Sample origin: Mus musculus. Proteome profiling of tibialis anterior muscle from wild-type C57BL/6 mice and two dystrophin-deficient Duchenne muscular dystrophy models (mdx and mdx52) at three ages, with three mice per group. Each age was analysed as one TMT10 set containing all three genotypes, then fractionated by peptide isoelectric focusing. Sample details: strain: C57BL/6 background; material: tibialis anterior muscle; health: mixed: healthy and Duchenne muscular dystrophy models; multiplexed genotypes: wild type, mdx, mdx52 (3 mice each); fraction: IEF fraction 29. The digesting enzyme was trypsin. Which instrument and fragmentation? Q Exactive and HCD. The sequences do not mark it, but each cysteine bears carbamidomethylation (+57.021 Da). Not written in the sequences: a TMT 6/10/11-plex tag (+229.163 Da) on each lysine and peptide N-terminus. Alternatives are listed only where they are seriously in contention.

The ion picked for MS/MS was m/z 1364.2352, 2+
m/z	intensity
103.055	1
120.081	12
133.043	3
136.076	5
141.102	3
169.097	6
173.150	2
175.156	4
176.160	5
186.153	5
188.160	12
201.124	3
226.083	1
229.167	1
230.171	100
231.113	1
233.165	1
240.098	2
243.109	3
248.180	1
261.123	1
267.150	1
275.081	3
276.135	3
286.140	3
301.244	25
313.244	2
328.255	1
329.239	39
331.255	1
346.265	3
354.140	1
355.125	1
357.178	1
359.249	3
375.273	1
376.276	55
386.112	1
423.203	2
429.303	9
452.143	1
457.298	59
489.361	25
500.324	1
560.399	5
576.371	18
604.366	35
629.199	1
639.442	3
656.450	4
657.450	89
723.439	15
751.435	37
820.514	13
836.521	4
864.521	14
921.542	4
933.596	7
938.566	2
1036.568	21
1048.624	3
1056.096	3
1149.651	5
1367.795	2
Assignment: VQFFIGDLCNQQDLYPALK
Confidence in the match: confident
Runners-up: n/a
Modified residues: only the fixed ones
Monoisotopic mass: 2726.4508 Da
Precursor error: +1.9 ppm
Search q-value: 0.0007
Protein match: Sterol-4-alpha-carboxylate 3-dehydrogenase, decarboxylating (Nsdhl, Q9R1J0)
Taxon: Mus musculus
Precursor neutral mass: 2726.456 Da
Fragment ions: 120.081 (imm(F)), 133.043 (imm(C(cam))), 136.076 (imm(Y)), 141.102 (internal PA-28), 169.097 (internal PA), 230.171 (tag ion), 243.109 (internal NQ), 261.123 (internal YP), 275.081 (internal CN), 276.135 (internal QF), 286.140 (internal IGD), 301.244 (a1), 329.239 (b1), 357.178 (internal QDL), 359.249 (y1-17), 376.276 (y1), 423.203 (internal QFF), 429.303 (a2), 457.298 (b2), 489.361 (y2), 560.399 (y3), 576.371 (a3), 604.366 (b3), 639.442 (y4-18), 657.450 (y4), 723.439 (a4), 751.435 (b4), 820.514 (y5), 836.521 (a5), 864.521 (b5), 921.542 (b6), 933.596 (y6), 1036.568 (b7), 1048.624 (y7), 1149.651 (b8)